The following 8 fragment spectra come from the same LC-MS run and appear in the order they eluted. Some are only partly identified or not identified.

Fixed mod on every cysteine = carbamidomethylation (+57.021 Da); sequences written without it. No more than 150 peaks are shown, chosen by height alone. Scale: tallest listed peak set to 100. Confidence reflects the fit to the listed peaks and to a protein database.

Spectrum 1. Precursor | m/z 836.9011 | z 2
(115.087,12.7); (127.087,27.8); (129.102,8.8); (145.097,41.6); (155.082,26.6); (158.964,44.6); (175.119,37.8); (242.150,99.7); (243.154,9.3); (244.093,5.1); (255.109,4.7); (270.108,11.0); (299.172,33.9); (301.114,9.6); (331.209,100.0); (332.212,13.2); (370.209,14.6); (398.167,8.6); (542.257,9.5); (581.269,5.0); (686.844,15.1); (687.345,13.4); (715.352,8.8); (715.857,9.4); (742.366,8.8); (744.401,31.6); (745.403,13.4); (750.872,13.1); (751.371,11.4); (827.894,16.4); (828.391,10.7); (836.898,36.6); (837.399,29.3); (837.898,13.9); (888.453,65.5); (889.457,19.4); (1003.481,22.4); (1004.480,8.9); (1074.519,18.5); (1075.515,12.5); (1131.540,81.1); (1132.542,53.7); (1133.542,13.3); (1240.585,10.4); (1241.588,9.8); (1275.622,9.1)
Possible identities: {"GDAGP[Oxidation]KGADGSP[Oxidation]GKDGVR": 0.45}
Assignments: 331.209 = y3, 242.150 = int(P[Oxidation]K), 1131.540 = y12, 888.453 = y9, 1132.542 = y12 isotope, 175.119 = y1, 836.898 = precursor^2+, 299.172 = int(GP[Oxidation]K), 744.401 = y7, 837.399 = precursor^2+ isotope, 1003.481 = y10, 889.457 = y9 isotope, 1074.519 = y11, 827.894 = precursor-H2O^2+, 686.844 = y14^2+, 370.209 = int(AGP[Oxidation]K), 837.898 = precursor^2+ 2nd isotope, 745.403 = y7 isotope, 687.345 = y14^2+ isotope, 1133.542 = y12 2nd isotope, 332.212 = y3 isotope, 750.872 = y16^2+, 1075.515 = y11 isotope, 751.371 = y16^2+ isotope, 828.391 = precursor-H2O^2+ isotope, 301.114 = b4, 542.257 = b6, 715.857 = y15^2+ isotope, 243.154 = int(P[Oxidation]K) isotope, 1004.480 = y10 isotope, 742.366 = y16-NH3^2+, 715.352 = y15^2+, 244.093 = b3, 581.269 = b7-H2O

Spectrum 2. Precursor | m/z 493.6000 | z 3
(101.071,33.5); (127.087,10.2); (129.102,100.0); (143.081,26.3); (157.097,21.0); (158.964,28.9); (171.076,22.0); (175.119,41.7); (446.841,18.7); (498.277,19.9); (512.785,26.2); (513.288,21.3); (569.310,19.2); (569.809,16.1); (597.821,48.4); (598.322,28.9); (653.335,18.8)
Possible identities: {"GVQGP[Oxidation]P[Oxidation]GPAGKP[Oxidation]GRR": 0.35}
Assignments: 129.102 = a2, 597.821 = y12^2+, 175.119 = y1, 101.071 = imm(Q), 598.322 = y12^2+ isotope, 143.081 = int(GP[Oxidation]-CO), 512.785 = y10^2+, 171.076 = int(GP[Oxidation]), 513.288 = y10^2+ isotope, 157.097 = b2, 569.310 = y11^2+, 653.335 = y13-NH3^2+, 569.809 = y11^2+ isotope

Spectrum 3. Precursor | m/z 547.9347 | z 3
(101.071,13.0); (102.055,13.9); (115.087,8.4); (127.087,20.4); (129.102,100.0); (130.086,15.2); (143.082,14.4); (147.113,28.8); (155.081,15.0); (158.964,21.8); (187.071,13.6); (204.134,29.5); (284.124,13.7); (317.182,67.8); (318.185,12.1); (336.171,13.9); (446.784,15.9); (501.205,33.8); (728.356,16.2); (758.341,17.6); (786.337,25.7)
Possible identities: {"GDRGDVGEKGPEGAP[Oxidation]GK": 0.40}
Assignments: 129.102 = y1-H2O, 317.182 = y3, 501.205 = b5, 204.134 = y2, 147.113 = y1, 786.337 = b8, 127.087 = int(GP-CO), 758.341 = a8, 728.356 = y8, 130.086 = y1-NH3, 155.081 = int(GP), 102.055 = imm(E), 336.171 = y7^2+, 284.124 = int(GPE), 187.071 = int(GE), 318.185 = y3 isotope

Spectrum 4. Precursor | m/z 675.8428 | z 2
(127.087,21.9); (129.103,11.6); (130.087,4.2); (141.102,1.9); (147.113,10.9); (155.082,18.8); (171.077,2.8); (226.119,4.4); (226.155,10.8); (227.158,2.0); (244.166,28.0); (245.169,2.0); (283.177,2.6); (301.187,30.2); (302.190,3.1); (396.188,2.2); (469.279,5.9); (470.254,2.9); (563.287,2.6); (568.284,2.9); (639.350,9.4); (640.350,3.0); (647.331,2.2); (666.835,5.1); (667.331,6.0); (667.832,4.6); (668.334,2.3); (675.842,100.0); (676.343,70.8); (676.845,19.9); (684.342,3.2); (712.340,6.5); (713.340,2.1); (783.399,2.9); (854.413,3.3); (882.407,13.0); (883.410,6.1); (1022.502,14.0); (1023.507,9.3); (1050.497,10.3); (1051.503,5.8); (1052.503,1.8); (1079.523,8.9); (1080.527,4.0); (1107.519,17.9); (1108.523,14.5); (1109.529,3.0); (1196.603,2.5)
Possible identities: {"GPAGERGSP[Oxidation]GPAGPK": 0.75}
Assignments: 675.842 = precursor^2+, 676.343 = precursor^2+ isotope, 301.187 = y3, 244.166 = y2, 127.087 = a2, 676.845 = precursor^2+ 2nd isotope, 155.082 = b2, 1107.519 = b13, 1108.523 = b13 isotope, 1022.502 = a12, 882.407 = b10, 129.103 = y1-H2O, 147.113 = y1, 226.155 = y2-H2O, 1050.497 = b12, 639.350 = y7, 1023.507 = a12 isotope, 1079.523 = a13, 712.340 = b8, 883.410 = b10 isotope, 667.331 = precursor-NH3^2+, 469.279 = y5, 1051.503 = b12 isotope, 666.835 = precursor-H2O^2+, 667.832 = precursor-NH3^2+ isotope, 226.119 = b3, 130.087 = y1-NH3, 1080.527 = a13 isotope, 854.413 = a10, 684.342 = a8, 302.190 = y3 isotope, 1109.529 = b13 2nd isotope, 640.350 = y7 isotope, 783.399 = y9, 568.284 = b6, 470.254 = y10^2+, 171.077 = int(P[Oxidation]G), 283.177 = y3-H2O, 563.287 = y12^2+, 1196.603 = y13, 668.334 = precursor-NH3^2+ 2nd isotope, 647.331 = y14^2+, 396.188 = int(P[Oxidation]GPAG), 713.340 = b8 isotope, 227.158 = y2-H2O isotope, 245.169 = y2 isotope, 1052.503 = b12 2nd isotope

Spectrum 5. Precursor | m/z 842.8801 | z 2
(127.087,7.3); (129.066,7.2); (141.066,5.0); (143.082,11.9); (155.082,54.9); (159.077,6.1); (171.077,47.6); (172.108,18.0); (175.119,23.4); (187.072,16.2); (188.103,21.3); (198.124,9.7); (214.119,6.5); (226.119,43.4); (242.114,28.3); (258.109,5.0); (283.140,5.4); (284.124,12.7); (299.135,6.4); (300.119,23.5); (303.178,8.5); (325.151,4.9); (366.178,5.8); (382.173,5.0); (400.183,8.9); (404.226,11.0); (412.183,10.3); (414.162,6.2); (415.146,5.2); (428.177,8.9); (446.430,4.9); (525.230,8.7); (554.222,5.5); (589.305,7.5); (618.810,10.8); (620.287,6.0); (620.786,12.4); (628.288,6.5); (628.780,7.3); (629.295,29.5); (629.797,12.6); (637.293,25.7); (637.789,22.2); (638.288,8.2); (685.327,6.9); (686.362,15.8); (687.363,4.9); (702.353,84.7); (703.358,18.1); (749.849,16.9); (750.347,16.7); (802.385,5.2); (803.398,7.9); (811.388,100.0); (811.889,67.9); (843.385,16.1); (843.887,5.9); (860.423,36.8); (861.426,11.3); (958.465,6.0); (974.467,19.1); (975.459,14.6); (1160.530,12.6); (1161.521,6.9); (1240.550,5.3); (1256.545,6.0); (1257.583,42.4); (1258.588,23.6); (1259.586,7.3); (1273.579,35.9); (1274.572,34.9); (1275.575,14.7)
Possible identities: {"GEPGAP[Oxidation]GENGTP[Oxidation]GQTGAR": 0.35, "GEP[Oxidation]GAPGENGTP[Oxidation]GQTGAR": 0.35}
Assignments for the leading candidate: 702.353 = y7, 226.119 = int(PGA), 860.423 = y9, 1273.579 = y13, 1274.572 = y13 isotope, 242.114 = int(GAP[Oxidation]), 637.293 = y13^2+, 300.119 = int(P[Oxidation]GE), 175.119 = y1, 637.789 = y13^2+ isotope, 974.467 = y10, 703.358 = y7 isotope, 749.849 = y16^2+, 750.347 = y16^2+ isotope, 187.072 = b2, 1275.575 = y13 2nd isotope, 284.124 = b3, 1160.530 = y12, 861.426 = y9 isotope, 404.226 = y4, 412.183 = b5, 400.183 = int(TP[Oxidation]GQ), 525.230 = b6, 303.178 = y3, 638.288 = y13^2+ 2nd isotope, 803.398 = y8, 589.305 = y6, 628.780 = y13-NH3^2+, 685.327 = y7-NH3, 628.288 = y13-H2O^2+, 299.135 = int(P[Oxidation]GQ), 414.162 = int(P[Oxidation]GEN), 159.077 = a2, 1256.545 = y13-NH3

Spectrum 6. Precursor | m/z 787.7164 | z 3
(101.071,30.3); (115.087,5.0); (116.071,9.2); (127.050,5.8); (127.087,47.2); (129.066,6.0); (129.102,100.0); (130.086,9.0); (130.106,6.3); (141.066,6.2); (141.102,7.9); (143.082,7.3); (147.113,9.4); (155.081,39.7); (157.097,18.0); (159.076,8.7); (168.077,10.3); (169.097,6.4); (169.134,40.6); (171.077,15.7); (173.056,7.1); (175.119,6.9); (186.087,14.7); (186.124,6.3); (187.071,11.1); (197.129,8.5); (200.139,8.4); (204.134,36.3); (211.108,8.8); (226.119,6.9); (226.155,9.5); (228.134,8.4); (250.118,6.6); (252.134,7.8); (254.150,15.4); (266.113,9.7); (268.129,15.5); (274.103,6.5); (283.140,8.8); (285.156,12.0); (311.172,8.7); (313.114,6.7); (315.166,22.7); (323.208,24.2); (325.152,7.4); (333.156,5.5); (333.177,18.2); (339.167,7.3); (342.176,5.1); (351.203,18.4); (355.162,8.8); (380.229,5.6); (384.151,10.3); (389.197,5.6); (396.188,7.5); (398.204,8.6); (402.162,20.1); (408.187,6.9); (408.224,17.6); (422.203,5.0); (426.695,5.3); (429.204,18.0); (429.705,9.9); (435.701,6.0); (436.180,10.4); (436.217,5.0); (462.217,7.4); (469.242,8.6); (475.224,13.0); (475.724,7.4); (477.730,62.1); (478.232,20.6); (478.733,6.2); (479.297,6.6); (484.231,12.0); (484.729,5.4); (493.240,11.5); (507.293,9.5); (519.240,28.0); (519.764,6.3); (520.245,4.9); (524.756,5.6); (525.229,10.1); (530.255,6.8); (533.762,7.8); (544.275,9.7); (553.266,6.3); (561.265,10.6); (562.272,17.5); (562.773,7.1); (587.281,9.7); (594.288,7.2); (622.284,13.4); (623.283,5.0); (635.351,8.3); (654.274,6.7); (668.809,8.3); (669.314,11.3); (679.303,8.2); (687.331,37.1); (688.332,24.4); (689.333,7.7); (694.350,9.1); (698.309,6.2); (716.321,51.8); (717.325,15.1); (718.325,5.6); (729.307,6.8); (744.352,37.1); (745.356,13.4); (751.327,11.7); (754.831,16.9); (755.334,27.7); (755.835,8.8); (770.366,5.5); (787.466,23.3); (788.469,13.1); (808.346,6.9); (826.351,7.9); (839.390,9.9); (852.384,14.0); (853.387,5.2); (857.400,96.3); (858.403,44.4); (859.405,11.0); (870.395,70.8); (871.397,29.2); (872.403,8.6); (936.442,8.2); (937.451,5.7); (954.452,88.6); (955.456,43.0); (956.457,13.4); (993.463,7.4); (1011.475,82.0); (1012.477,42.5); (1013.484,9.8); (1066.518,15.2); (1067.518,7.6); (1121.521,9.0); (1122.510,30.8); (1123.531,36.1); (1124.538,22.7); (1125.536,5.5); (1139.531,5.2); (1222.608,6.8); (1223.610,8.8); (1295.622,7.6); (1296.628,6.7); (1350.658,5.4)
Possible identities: {"GDTGAKGEPGPVGVQGPP[Oxidation]GPAGEEGK": 0.75}
Assignments: 129.102 = y1-H2O, 857.400 = y9, 954.452 = y10, 1011.475 = y11, 870.395 = b10, 477.730 = y10^2+, 716.321 = b8, 127.087 = int(PG-CO), 858.403 = y9 isotope, 955.456 = y10 isotope, 1012.477 = y11 isotope, 169.134 = int(PV-CO), 155.081 = int(PG), 744.352 = y8, 687.331 = y7, 204.134 = y2, 1123.531 = b13, 1122.510 = y12-NH3, 101.071 = imm(Q), 871.397 = b10 isotope, 519.240 = y5, 688.332 = y7 isotope, 1124.538 = b13 isotope, 315.166 = y3-H2O, 478.232 = y10^2+ isotope, 402.162 = b5, 351.203 = int(PGPV), 333.177 = y3, 157.097 = int(VG), 429.204 = y9^2+, 408.224 = int(PGPVG), 562.272 = b13^2+, 171.077 = int(P[Oxidation]G), 268.129 = int(GPP[Oxidation]), 254.150 = int(GPV), 1066.518 = b12, 717.325 = b8 isotope, 186.087 = int(QG), 852.384 = b10-H2O, 956.457 = y10 2nd isotope, 745.356 = y8 isotope, 475.224 = b11-H2O^2+, 484.231 = b11^2+, 285.156 = int(GVQ), 493.240 = int(PP[Oxidation]GPAG), 669.314 = y7-H2O, 187.071 = int(GE), 859.405 = y9 2nd isotope, 561.265 = y12-H2O^2+, 384.151 = b5-H2O, 525.229 = int(P[Oxidation]GPAGE), 839.390 = y9-H2O, 429.705 = y9^2+ isotope, 1013.484 = y11 2nd isotope, 587.281 = b7, 507.293 = int(PGPVGV), 147.113 = y1, 130.086 = y1-NH3, 1121.521 = y12-H2O, 283.140 = int(QGP), 211.108 = int(PP[Oxidation]), 355.162 = int(PAGE), 1223.610 = b14 isotope, 311.172 = int(GPVG), 159.076 = int(TG), 872.403 = b10 2nd isotope, 197.129 = int(PV), 200.139 = int(AK), 228.134 = int(VQ), 936.442 = y10-H2O, 141.102 = int(PA-CO), 252.134 = int(PGP), 533.762 = b12^2+, 689.333 = y7 2nd isotope, 1295.622 = y14, 1067.518 = b12 isotope, 396.188 = int(QGPP[Oxidation]), 462.217 = y4, 993.463 = y11-H2O, 325.152 = int(GPP[Oxidation]G), 475.724 = b11-H2O^2+ isotope, 339.167 = int(P[Oxidation]GPA), 143.082 = int(P[Oxidation]G-CO), 173.056 = b2, 562.773 = b13^2+ isotope, 226.119 = int(GPA), 1222.608 = b14, 530.255 = b6, 1296.628 = y14 isotope, 313.114 = b4-H2O, 274.103 = b3, 169.097 = int(PA), 130.106 = y1-H2O isotope, 553.266 = b13-H2O^2+, 186.124 = y2-H2O, 698.309 = b8-H2O, 141.066 = int(TG-H2O), 478.733 = y10^2+ 2nd isotope, 129.066 = int(GA), 435.701 = b10^2+, 937.451 = y10-H2O isotope, 718.325 = b8 2nd isotope, 524.756 = b12-H2O^2+, 1125.536 = b13 2nd isotope, 484.729 = b11^2+ isotope, 1350.658 = b15, 426.695 = b10-H2O^2+, 853.387 = b10-H2O isotope, 1139.531 = y12, 342.176 = int(GVQG), 436.217 = int(PP[Oxidation]GPA), 520.245 = y5 isotope

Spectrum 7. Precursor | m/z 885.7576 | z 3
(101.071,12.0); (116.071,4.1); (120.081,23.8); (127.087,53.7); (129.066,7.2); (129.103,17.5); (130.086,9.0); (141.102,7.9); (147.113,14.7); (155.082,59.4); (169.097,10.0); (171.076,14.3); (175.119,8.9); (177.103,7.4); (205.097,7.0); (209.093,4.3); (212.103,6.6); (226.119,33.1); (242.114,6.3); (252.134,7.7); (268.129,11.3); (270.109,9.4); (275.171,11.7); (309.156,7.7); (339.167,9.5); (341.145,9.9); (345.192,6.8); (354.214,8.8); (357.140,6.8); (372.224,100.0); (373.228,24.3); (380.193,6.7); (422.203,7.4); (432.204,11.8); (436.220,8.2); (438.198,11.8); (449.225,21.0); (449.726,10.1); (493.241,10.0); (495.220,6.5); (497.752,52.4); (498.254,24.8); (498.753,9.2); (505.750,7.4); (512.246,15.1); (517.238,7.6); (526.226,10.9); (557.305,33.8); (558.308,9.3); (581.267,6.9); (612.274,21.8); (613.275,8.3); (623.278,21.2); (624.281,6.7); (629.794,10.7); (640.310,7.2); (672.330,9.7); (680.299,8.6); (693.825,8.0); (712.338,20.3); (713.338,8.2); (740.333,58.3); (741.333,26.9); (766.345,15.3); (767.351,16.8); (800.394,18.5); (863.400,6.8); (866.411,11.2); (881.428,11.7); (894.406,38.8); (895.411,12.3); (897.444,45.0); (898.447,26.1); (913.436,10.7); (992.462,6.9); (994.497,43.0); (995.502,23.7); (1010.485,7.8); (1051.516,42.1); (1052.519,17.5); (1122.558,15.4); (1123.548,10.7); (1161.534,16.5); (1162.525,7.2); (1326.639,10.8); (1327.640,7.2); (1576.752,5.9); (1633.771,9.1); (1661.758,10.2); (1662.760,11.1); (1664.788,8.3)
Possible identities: {"GAPGDRGEPGPP[Oxidation]GPAGFAGPPGADGQPGAK": 0.70}
Assignments: 372.224 = y4, 155.082 = int(PG), 740.333 = b8, 127.087 = int(PG-CO), 497.752 = y11^2+, 897.444 = y10, 994.497 = y11, 1051.516 = y12, 894.406 = b10, 557.305 = y6, 226.119 = b3, 741.333 = b8 isotope, 898.447 = y10 isotope, 498.254 = y11^2+ isotope, 373.228 = y4 isotope, 120.081 = imm(F), 995.502 = y11 isotope, 612.274 = int(PGDRGE), 449.225 = y10^2+, 712.338 = a8, 800.394 = y9, 1052.519 = y12 isotope, 129.103 = y1-H2O, 767.351 = b17^2+, 1161.534 = b13, 1122.558 = y13, 147.113 = y1, 171.076 = int(P[Oxidation]G), 895.411 = b10 isotope, 101.071 = a2, 438.198 = int(PPGAD), 275.171 = y3, 881.428 = y20^2+, 268.129 = int(GPP[Oxidation]), 866.411 = a10, 1662.760 = b19 isotope, 526.226 = int(PGADGQ), 1326.639 = y15, 629.794 = b14^2+, 1661.758 = b19, 449.726 = y10^2+ isotope, 169.097 = int(AP), 493.241 = int(PP[Oxidation]GPAG), 341.145 = int(APGD), 672.330 = y7, 339.167 = int(P[Oxidation]GPA), 270.109 = int(PGD), 558.308 = y6 isotope, 498.753 = y11^2+ 2nd isotope, 1633.771 = a19, 130.086 = y1-NH3, 354.214 = y4-H2O, 613.275 = int(PGDRGE) isotope, 1664.788 = y19, 436.220 = int(PP[Oxidation]GPA), 713.338 = a8 isotope, 693.825 = b16^2+, 141.102 = int(AP-CO), 309.156 = int(GPPG), 252.134 = int(PGP), 177.103 = int(GF-CO), 422.203 = int(PGPP[Oxidation]G), 1327.640 = y15 isotope, 129.066 = b2, 205.097 = int(GF), 992.462 = b23^2+, 581.267 = b13^2+, 495.220 = int(PPGADG)

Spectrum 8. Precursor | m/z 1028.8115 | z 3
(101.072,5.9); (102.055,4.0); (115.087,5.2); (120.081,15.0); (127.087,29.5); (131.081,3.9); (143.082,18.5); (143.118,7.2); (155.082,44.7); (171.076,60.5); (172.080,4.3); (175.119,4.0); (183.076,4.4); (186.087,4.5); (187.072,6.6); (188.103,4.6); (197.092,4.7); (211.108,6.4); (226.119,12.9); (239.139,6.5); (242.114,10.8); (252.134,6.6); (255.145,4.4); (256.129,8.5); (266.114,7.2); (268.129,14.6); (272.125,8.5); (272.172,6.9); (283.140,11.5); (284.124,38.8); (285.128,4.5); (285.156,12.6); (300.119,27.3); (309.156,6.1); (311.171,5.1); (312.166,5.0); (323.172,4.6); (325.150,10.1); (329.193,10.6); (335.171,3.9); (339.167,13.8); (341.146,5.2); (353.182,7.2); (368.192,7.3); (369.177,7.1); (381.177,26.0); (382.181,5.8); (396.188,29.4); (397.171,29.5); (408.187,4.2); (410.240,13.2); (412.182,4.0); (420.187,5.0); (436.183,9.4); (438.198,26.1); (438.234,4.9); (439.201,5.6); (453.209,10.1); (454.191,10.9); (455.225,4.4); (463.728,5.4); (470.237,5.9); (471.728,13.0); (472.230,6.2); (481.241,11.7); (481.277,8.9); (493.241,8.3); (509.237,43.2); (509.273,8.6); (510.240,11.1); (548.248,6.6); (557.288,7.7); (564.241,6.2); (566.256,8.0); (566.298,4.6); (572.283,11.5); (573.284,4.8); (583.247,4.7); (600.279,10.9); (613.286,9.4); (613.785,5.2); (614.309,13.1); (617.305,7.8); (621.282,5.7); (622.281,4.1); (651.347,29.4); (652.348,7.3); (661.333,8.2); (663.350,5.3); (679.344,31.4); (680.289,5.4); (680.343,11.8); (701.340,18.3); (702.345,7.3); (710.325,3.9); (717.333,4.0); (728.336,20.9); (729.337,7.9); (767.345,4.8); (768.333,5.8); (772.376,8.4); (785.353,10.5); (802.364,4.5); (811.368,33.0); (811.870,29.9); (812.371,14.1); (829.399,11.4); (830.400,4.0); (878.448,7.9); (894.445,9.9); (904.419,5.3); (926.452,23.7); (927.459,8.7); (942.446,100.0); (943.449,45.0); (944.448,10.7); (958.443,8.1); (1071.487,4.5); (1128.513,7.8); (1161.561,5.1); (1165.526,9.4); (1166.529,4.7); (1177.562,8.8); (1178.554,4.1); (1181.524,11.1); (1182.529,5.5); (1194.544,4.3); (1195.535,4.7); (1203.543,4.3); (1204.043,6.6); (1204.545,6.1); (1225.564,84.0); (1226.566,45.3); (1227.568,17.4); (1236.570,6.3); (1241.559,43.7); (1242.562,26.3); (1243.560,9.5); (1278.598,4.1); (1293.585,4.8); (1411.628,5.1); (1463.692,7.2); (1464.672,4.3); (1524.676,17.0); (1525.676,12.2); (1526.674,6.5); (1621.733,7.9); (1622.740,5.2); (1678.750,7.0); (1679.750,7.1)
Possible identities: {"GLP[Oxidation]GPP[Oxidation]GAP[Oxidation]GPQGFQGPP[Oxidation]GEPGEP[Oxidation]GASGPMGPR": 0.60, "GLP[Oxidation]GPP[Oxidation]GAP[Oxidation]GPQGFQGPPGEP[Oxidation]GEP[Oxidation]GASGPMGPR": 0.05}
Assignments for the leading candidate: 942.446 = y10, 1225.564 = y13, 1226.566 = y13 isotope, 943.449 = y10 isotope, 509.237 = int(P[Oxidation]GPP[Oxidation]GA), 284.124 = int(GEP), 811.368 = y17^2+, 679.344 = b8, 811.870 = y17^2+ isotope, 397.171 = int(PP[Oxidation]GE), 651.347 = a8, 396.188 = int(P[Oxidation]GPQ), 300.119 = int(P[Oxidation]GE), 438.198 = int(P[Oxidation]GPP[Oxidation]G), 381.177 = int(P[Oxidation]GPP[Oxidation]), 701.340 = y7, 1227.568 = y13 2nd isotope, 1524.676 = y16, 120.081 = imm(F), 268.129 = int(P[Oxidation]GP), 812.371 = y17^2+ 2nd isotope, 339.167 = int(PP[Oxidation]GA), 410.240 = a5, 614.309 = y6, 471.728 = y10^2+, 1525.676 = y16 isotope, 680.343 = b8 isotope, 283.140 = int(GPQ), 829.399 = y9, 510.240 = int(P[Oxidation]GPP[Oxidation]GA) isotope, 454.191 = int(P[Oxidation]GEPG), 600.279 = int(P[Oxidation]GPQGF), 242.114 = int(P[Oxidation]GA), 944.448 = y10 2nd isotope, 329.193 = y3, 325.150 = int(GPP[Oxidation]G), 453.209 = int(P[Oxidation]GPQG), 613.286 = y13^2+, 772.376 = y8, 661.333 = b8-H2O, 1621.733 = y17, 1128.513 = y12, 557.288 = y5, 702.345 = y7 isotope, 652.348 = a8 isotope, 266.114 = int(GEP-H2O), 143.118 = a2, 1463.692 = b16, 1679.750 = y18 isotope, 1678.750 = y18, 272.172 = y2, 1204.043 = y25^2+ isotope, 1526.674 = y16 2nd isotope, 472.230 = y10^2+ isotope, 1204.545 = y25^2+ 2nd isotope, 101.072 = imm(Q), 382.181 = int(P[Oxidation]GPP[Oxidation]) isotope, 439.201 = int(P[Oxidation]GPP[Oxidation]G) isotope, 1622.740 = y17 isotope, 341.146 = int(GEPG), 613.785 = y13^2+ isotope, 1411.628 = y15, 312.166 = y3-NH3, 438.234 = b5, 323.172 = b4-H2O, 802.364 = y17-H2O^2+, 285.128 = int(GEP) isotope, 1071.487 = y11, 255.145 = y2-NH3, 1194.544 = y25-H2O^2+, 1203.543 = y25^2+, 175.119 = y1, 412.182 = int(P[Oxidation]GAP[Oxidation]G), 102.055 = imm(E), 830.400 = y9 isotope

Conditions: Organism of origin: Homo sapiens. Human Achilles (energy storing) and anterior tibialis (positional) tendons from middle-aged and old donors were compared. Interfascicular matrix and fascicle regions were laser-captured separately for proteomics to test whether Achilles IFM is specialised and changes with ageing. Laser capture microdissection of IFM or fascicle from 8 µm longitudinal sections, in-solution tryptic digestion, nanoLC (Ultimate 3000) on Q Exactive Orbitrap MS/MS. The sample: material: Achilles tendon; extract: fascicle (laser capture). Digestion protease: trypsin. The experiment used Q Exactive as its mass spectrometer.